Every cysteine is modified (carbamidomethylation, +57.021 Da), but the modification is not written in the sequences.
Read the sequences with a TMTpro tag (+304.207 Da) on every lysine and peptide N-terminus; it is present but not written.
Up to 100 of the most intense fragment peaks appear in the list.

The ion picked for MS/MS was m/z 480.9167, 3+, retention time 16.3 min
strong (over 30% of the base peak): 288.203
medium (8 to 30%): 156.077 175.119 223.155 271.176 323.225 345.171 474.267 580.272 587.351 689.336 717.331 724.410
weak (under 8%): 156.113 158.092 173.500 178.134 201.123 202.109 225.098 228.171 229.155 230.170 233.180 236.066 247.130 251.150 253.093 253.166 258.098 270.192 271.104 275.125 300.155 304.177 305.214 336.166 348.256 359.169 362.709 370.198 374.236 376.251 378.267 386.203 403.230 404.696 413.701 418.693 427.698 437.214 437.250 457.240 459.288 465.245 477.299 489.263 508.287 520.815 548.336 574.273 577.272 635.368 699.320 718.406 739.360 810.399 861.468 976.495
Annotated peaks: 175.119 (y1 +R), 288.203 (y2 +L), 403.230 (y3 +D), 474.267 (y4 +A), 587.351 (y5 +I), 724.410 (y6 +H), 362.709 (y6²⁺), 861.468 (y7 +H), 976.495 (y8 +D), 465.245 (b1 +C), 580.272 (b2 +D), 717.331 (b3 +H), 359.169 (b3²⁺), 427.698 (b4²⁺ +H), 577.272 (b7²⁺ +IAD), 158.092 (y1-NH3), 270.192 (y2-H2O), 271.176 (y2-NH3), 386.203 (y3-NH3), 457.240 (y4-NH3), 699.320 (b3-H2O), 418.693 (b4-H2O²⁺), 437.250 (a1), 689.336 (a3), 223.155 (int(HI-CO)), 225.098 (int(DH-CO)), 247.130 (int(HH-CO)), 251.150 (int(HI)), 253.093 (int(DH)), 275.125 (int(HH)), 300.155 (int(IAD)), 437.214 (int(HIAD)), 305.214 (tag ion)
Best hit: CDHHIADLR (prob. 99%)
PTMs: only the fixed ones; Elemental formula: C54[13C]7H98N18[15N]2O18S; Theoretical neutral mass: 1439.7264 Da; Bond coverage: 8 of 8; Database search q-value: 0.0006; Measured neutral mass: 1439.728 Da

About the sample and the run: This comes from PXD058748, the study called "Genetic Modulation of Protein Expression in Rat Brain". The sample under study is from Rattus norvegicus. Experimental condition: material: whole brain. Cleaved with trypsin. MS/MS on Orbitrap Fusion, fragmentation by HCD.